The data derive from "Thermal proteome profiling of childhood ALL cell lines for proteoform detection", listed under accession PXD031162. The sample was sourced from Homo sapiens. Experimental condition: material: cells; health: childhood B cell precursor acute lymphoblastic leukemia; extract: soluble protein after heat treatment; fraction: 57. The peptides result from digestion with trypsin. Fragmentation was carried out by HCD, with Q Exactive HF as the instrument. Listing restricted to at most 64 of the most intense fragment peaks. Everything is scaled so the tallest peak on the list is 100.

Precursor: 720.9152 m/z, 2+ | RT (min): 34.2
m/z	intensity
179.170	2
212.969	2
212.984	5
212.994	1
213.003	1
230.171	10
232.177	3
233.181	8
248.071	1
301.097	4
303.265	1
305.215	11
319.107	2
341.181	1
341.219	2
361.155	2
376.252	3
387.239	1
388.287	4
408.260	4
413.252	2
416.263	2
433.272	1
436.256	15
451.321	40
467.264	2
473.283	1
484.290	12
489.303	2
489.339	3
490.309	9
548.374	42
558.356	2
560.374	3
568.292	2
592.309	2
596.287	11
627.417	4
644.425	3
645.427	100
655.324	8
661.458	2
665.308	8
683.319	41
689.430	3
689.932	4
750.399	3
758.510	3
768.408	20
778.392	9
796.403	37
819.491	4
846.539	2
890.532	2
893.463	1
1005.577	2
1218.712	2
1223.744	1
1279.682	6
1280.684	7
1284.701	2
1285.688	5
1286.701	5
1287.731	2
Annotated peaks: 451.321 -> y1+ +K(tmtpro), 548.374 -> y2+ +P, 645.427 -> y3+ +P, 758.510 -> y4+ +I, 1005.577 -> y6+ +C(cam)S, 436.256 -> b1+ +(tmtpro)-M, 596.287 -> b2+ +C(cam), 683.319 -> b3+ +S, 796.403 -> b4+ +I, 893.463 -> b5+ +P, 627.417 -> y3-H2O+, 665.308 -> b3-H2O+, 778.392 -> b4-H2O+, 408.260 -> a1+, 568.292 -> a2+, 655.324 -> a3+, 768.408 -> a4+, 248.071 -> internal-C(cam)S, 361.155 -> internal-C(cam)SI, 305.215 -> whole tag
Assignment: (tmtpro)-MC(cam)SIPPK(tmtpro) [99%]
Modifications: a TMTpro tag on the N-terminus, carbamidomethylation on C2 and a TMTpro tag on K7; Formula: C51[13C]14H111N11[15N]4O16S2; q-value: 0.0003; Source protein: Calcium-regulated heat-stable protein 1 (CARHSP1, Q9Y2V2); Position in protein: 111-117; Precursor neutral mass: 1439.816 Da